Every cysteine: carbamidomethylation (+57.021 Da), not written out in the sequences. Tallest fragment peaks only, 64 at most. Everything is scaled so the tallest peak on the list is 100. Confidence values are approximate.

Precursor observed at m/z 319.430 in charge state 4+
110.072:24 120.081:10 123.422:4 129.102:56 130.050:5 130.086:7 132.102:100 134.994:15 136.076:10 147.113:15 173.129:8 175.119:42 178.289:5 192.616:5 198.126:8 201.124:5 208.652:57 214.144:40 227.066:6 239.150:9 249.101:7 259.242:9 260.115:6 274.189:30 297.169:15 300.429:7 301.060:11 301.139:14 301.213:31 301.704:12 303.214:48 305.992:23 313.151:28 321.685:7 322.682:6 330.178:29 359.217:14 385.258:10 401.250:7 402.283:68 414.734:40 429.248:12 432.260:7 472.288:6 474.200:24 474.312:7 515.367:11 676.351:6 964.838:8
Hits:
- KSNVEDSIVRK | good
PTMs: none
Chemical formula: C53H95N17O19
Calculated mass: 1273.6990 Da
From protein: Cullin-5 (CUL5, Q93034)
Protein positions: 127-137
Organism: Homo sapiens
Precursor neutral mass: 1273.691 Da
Residues whose order the peaks leave open: K1-N3
What each peak is: y1-H2O 129.102 | y1-NH3 130.086 | y1 147.113 | b2-H2O 198.126 | y5^2+ 301.704 | y2 303.214 | b3-NH3 313.151 | b3 330.178 | y6^2+ 359.217 | y3-NH3 385.258 | a4 401.250 | y3 402.283 | y7-H2O^2+ 414.734 | b4 429.248 | y4 515.367

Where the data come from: The biological material was derived from Homo sapiens. For digestion, trypsin was used. The fragments were produced by HCD.